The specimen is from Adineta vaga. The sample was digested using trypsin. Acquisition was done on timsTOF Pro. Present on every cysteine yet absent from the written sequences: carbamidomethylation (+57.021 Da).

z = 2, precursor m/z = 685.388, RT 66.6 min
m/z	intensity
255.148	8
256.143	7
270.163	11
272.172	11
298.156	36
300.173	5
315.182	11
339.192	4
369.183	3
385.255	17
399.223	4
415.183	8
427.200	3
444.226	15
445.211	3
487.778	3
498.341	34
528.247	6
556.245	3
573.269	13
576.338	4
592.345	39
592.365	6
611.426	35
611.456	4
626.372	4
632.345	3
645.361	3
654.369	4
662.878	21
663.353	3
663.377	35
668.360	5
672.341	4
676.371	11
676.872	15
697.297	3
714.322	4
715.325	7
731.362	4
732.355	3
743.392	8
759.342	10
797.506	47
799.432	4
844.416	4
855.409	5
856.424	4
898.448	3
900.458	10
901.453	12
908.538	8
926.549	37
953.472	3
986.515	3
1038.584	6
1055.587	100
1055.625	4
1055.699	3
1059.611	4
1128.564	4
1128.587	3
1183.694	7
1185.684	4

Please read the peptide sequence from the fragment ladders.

With m/z 685.388 and charge 2+, the precursor has a neutral mass of 1368.761 Da.

The y-ion series, read from the C-terminus, with a start of 19.018 (water plus a proton):
y2 272.172: +253.154 = possibly P + R (order not shown)
y3 385.255: +113.083 = L/I
y4 498.341: +113.086 = L/I
y5 611.426: +113.085 = L/I
y6 797.506: +186.080 = W
y7 926.549: +129.043 = E
y8 1055.587: +129.038 = E
y9 1183.694: +128.107 = K
The whole peptide (MH+) lies 186.07 above the last y ion, matching W

Starting from a proton (1.007), the b series reads from the N-terminus:
b2 315.182: +314.175 = possibly K + W (order not shown)
b3 444.226: +129.044 = E
b4 573.269: +129.043 = E
b5 759.342: +186.073 = W

Reading, N- to C-terminus: WKEEWLLL<gap 253.154> (unresolved stretches are given as masses). Each L may be isoleucine.

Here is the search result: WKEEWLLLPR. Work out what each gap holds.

Gap 253.154 -> PR (253.154)
Its calculated mass is 1368.755 Da, and the precursor gives 1368.761.

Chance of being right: 99%
Fragment annotation: 272.172 y2 | 385.255 y3 | 498.341 y4 | 611.426 y5 | 797.506 y6 | 926.549 y7 | 1055.587 y8 | 1183.694 y9 | 592.345 y9++ | 315.182 b2 | 444.226 b3 | 573.269 b4 | 759.342 b5 | 255.148 y2-NH3 | 908.538 y7-H2O | 298.156 b2-NH3 | 427.200 b3-NH3 | 556.245 b4-NH3 | 855.409 b6-NH3 | 676.872 prec-NH3++ | 300.173 WL internal